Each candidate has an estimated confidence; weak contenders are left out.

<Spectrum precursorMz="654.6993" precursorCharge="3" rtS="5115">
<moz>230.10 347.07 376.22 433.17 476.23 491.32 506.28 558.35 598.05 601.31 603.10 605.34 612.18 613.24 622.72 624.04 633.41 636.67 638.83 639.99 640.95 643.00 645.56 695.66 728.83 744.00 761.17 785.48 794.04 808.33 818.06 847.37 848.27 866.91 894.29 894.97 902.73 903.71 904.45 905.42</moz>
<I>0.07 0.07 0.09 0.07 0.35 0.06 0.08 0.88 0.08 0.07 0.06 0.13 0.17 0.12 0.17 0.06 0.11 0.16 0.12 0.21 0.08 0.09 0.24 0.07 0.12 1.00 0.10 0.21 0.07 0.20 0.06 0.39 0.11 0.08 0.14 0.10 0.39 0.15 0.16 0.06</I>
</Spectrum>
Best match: [+229.1629]-YIVIEPTRIGDETAR (0.99)
Molecular formula: C84[13C]4H145N22[15N]O27 | Calculated mass: 1961.0785 Da | Matched intensity: 58% | Backbone bonds with an ion: 9 of 14 | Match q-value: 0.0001 | Precursor neutral mass: 1961.076 Da | Order not shown by the fragments: P6-R8, I9-D11, T13-A14
Peak annotations: 347.07 -> y3, 476.23 -> y4, 506.28 -> b2, 558.35 -> y10++, 601.31 -> b8++, 605.34 -> b3, 622.72 -> y11++, 728.83 -> y13++, 744.00 -> b11++, 761.17 -> y7, 785.48 -> y14++, 808.33 -> b12++, 847.37 -> b5, 848.27 -> b5 13C, 894.29 -> b14++

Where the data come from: Organism(s): Mus musculus. Experimental condition: strain: C57BL/6J background; material: hippocampus; time: postnatal day 20; extract: total proteome (phospho-enrichment flow-through), high-pH reversed-phase fraction; tmt mix: 5 control and 5 Ndr1/2 double knockout hippocampi; fraction: high-pH fraction 4. The digestion used trypsin. Acquisition: CID on Orbitrap Eclipse. Fragment masses are of low resolution, good to about 0.5 m/z.